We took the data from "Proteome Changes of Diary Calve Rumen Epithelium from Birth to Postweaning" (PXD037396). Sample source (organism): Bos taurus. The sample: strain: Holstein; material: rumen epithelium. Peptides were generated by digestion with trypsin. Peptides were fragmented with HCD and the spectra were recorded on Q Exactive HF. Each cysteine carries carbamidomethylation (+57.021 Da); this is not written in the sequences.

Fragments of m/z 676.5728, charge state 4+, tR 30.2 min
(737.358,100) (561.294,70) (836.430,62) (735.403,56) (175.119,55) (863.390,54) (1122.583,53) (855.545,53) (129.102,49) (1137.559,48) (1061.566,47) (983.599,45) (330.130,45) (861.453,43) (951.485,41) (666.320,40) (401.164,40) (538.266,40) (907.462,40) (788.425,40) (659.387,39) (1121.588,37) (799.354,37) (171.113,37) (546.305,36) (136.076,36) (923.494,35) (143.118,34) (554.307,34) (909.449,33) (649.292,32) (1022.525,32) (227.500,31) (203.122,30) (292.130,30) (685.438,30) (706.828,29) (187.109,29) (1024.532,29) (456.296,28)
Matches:
1. TVHQNSIYHCATQGQAAVAQSFER: highly likely
Mods: only the fixed ones; Calculated mass: 2702.2619 Da; Precursor error: +0.1 ppm; Bond coverage: 9 of 23; Order not fixed by the main ion series: T1-T12, Q13-G14, S21-E23
Ion assignments: 737.36 [y6], 836.43 [y7], 175.12 [y1], 863.39 [b15^2], 666.32 [y5], 538.27 [y4], 907.46 [y8], 799.35 [b14^2], 136.08 [imm(Y)], 649.29 [y5-17], 706.83 [b12^2]